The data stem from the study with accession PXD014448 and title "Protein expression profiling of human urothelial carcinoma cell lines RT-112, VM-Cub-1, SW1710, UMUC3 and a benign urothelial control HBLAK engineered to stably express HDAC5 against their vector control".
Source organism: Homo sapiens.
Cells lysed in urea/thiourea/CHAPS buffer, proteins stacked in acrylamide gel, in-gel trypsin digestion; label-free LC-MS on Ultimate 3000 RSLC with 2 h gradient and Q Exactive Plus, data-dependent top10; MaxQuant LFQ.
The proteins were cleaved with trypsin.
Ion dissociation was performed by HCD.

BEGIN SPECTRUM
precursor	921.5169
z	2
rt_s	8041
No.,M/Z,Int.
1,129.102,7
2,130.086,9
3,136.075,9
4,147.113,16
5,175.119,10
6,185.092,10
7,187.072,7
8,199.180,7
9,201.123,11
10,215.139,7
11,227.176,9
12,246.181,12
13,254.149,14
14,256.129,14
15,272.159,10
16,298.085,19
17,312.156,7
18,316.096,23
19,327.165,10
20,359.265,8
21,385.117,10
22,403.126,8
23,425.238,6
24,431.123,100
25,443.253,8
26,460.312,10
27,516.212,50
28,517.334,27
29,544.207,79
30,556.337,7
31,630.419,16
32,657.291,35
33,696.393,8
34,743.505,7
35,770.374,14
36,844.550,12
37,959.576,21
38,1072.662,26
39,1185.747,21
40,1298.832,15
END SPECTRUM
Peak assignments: 147.113 is y1 +K, 246.181 is y2 +V, 359.265 is y3 +L, 460.312 is y4 +T, 517.334 is y5 +G, 630.419 is y6 +L, 743.505 is y7 +L, 844.550 is y8 +T, 959.576 is y9 +D, 1072.662 is y10 +L, 1185.747 is y11 +L, 1298.832 is y12 +L, 316.096 is b3 +C[Pyro-carbamidomethyl]TA, 431.123 is b4 +D, 544.207 is b5 +I, 657.291 is b6 +L, 770.374 is b7 +L, 129.102 is y1-H2O, 130.086 is y1-NH3, 298.085 is b3-H2O, 403.126 is a4, 516.212 is a5, 187.072 is internal-AD, 199.180 is internal-IL-CO, 215.139 is internal-TL, 227.176 is internal-IL, 254.149 is internal-LGT-H2O, 272.159 is internal-LGT, 443.253 is internal-LLDT
Possible identities:
1. C[Pyro-carbamidomethyl]TADILLLDTLLGTLVK: medium
Neutral mass: 1841.019 Da